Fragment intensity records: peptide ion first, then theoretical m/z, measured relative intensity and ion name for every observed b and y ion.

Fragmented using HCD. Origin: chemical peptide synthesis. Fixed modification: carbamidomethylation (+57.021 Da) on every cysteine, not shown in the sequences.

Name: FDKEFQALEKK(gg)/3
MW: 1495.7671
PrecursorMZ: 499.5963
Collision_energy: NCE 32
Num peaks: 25
260.62 2 b4²⁺
261.16 78 y1
263.10 49 b2
316.19 10 y4²⁺
334.16 15 b5²⁺
351.71 3 y5²⁺
389.25 100 y2
391.20 29 b3
398.19 38 b6²⁺
433.71 14 b7²⁺
518.29 92 y3
520.24 98 b4
617.84 22 y9²⁺
631.38 86 y4
667.31 60 b5
675.36 26 y10²⁺
702.41 92 y5
795.37 28 b6
830.47 4 y6
866.40 36 b7
977.54 9 y7
979.49 5 b8
1106.58 5 y8
1108.53 6 b9
1236.63 4 b10

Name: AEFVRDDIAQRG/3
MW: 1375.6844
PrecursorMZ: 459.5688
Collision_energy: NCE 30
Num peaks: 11
201.09 12 b2
360.20 4 y3
431.24 13 y4
465.74 5 y8²⁺
515.28 15 y9²⁺
544.32 6 y5
588.81 100 y10²⁺
653.33 22 y11²⁺
659.35 2 y6
774.37 1 y7
833.38 4 b7

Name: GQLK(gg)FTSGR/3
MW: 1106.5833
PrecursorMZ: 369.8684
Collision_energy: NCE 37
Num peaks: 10
160.09 2 y3²⁺
175.12 39 y1
186.09 73 b2
232.14 23 y2
299.17 8 b3
319.17 90 y3
405.22 2 y6²⁺
420.22 100 y4
567.29 95 y5
809.43 9 y6

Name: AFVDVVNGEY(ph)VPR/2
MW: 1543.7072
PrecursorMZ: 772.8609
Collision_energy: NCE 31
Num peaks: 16
175.12 13 y1
219.11 73 b2
272.17 30 y2
318.18 16 b3
371.24 8 y3
433.21 56 b4
532.28 38 b5
614.27 15 y4
631.34 4 b6
743.31 12 y5
800.33 66 y6
914.38 98 y7
1013.45 100 y8
1112.51 25 y9
1227.54 42 y10
1326.61 13 y11

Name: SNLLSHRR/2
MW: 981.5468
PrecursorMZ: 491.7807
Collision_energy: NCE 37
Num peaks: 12
175.12 63 y1
202.08 100 b2
278.16 6 y4²⁺
315.17 28 b3
334.70 6 y5²⁺
391.24 9 y6²⁺
448.26 4 y7²⁺
468.28 2 y3
555.31 12 y4
668.40 10 y5
781.48 3 y6
808.44 7 b7

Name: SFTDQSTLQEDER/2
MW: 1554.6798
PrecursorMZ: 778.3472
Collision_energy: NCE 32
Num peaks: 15
175.12 16 y1
235.11 40 b2
304.16 50 y2
336.16 14 b3
419.19 15 y3
451.18 4 b4
548.23 23 y4
579.24 5 b5
676.29 45 y5
789.37 43 y6
890.42 57 y7
977.45 100 y8
1105.51 40 y9
1220.54 38 y10
1321.59 40 y11

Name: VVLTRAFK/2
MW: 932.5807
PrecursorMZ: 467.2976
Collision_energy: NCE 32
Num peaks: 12
147.11 6 y1
199.14 22 b2
294.18 2 y2
368.23 10 y6²⁺
417.76 15 y7²⁺
521.32 2 y4
569.38 1 b5
622.37 20 y5
640.41 2 b6
735.45 100 y6
787.48 4 b7
834.52 22 y7

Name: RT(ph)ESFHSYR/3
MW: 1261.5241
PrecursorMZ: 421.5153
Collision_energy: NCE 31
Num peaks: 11
175.12 25 y1
281.64 42 y4²⁺
338.12 5 b2
338.18 12 y2
355.17 4 y5²⁺
398.69 3 y6²⁺
425.21 100 y3
554.20 6 b4
562.27 37 y4
701.27 3 b5
709.34 5 y5

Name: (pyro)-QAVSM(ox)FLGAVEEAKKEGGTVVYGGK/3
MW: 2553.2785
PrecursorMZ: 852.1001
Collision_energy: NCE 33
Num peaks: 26
147.11 20 y1
204.13 24 y2
261.16 93 y3
282.14 39 b3
369.18 32 b4
424.22 100 y4
516.21 31 b5
523.29 39 y5
611.84 8 y12²⁺
622.36 14 y6
647.36 13 y13²⁺
663.28 17 b6
711.88 6 y14²⁺
776.40 17 y15²⁺
780.43 6 y8
825.94 19 y16²⁺
837.45 36 y9
861.46 15 y17²⁺
889.97 85 y18²⁺
946.51 38 y19²⁺
966.49 36 y10
1020.04 35 y20²⁺
1094.58 40 y11
1222.68 12 y12
1293.72 10 y13
1422.76 7 y14

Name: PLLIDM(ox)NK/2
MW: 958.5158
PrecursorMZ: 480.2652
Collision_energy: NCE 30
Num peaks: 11
147.11 4 y1
211.14 71 b2
261.16 9 y2
324.23 20 b3
408.19 14 y3
437.31 2 b4
523.22 29 y4
552.34 3 b5
636.30 48 y5
749.39 100 y6
862.47 41 y7